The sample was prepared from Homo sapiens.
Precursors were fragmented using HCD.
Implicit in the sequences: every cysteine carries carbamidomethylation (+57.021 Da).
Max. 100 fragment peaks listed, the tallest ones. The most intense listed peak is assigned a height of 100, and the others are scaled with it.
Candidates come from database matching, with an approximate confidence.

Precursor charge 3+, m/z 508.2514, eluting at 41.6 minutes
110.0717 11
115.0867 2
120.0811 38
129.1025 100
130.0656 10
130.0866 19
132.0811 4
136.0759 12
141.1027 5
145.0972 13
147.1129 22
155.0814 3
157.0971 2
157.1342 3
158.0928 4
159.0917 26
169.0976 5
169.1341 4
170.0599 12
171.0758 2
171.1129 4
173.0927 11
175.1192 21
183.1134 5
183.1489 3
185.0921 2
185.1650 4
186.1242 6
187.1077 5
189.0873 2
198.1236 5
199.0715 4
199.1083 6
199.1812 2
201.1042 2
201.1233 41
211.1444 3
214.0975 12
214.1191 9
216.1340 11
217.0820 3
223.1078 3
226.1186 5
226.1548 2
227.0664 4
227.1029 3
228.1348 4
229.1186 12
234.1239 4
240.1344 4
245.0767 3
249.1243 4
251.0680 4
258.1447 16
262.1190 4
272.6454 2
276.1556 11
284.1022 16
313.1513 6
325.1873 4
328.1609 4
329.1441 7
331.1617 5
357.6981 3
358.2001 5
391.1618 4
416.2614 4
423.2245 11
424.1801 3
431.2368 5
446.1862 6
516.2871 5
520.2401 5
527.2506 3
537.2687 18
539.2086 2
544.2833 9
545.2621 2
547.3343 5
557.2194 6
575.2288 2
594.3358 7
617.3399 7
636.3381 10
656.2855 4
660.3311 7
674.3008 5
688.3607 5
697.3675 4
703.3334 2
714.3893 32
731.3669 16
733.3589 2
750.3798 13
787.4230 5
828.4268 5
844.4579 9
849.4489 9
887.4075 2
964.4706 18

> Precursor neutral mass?
Subtract 1.00728 from the m/z and multiply the result by 3: 1521.732 Da.

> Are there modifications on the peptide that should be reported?
No, nothing to report.

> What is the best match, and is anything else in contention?
1. VEDSKDVNVNFEK, probability 99%

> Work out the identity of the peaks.
129.1025: y1-H2O+; 201.1233: a2+; 120.0811: immonium F; 147.1129: y1+; 130.0866: y1-NH3+; 964.4706: y8+; 537.2687: y4+; 258.1447: y2-H2O+; 750.3798: y6+; 229.1186: b2+; 423.2245: y3+; 276.1556: y2+; 636.3381: y5+; 849.4489: y7+; 329.1441: b6-NH3++; 313.1513: int DSK-H2O; 446.1862: int DSKD; 331.1617: int DSK; 520.2401: y4-NH3+; 674.3008: b6+; 656.2855: b6-H2O+; 328.1609: int NVN; 391.1618: int NFE; 887.4075: b8+; 733.3589: y6-NH3+; 703.3334: y12-H2O++

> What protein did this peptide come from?
Prostaglandin E synthase 3 (PTGES3, Q15185), residues 21 to 33.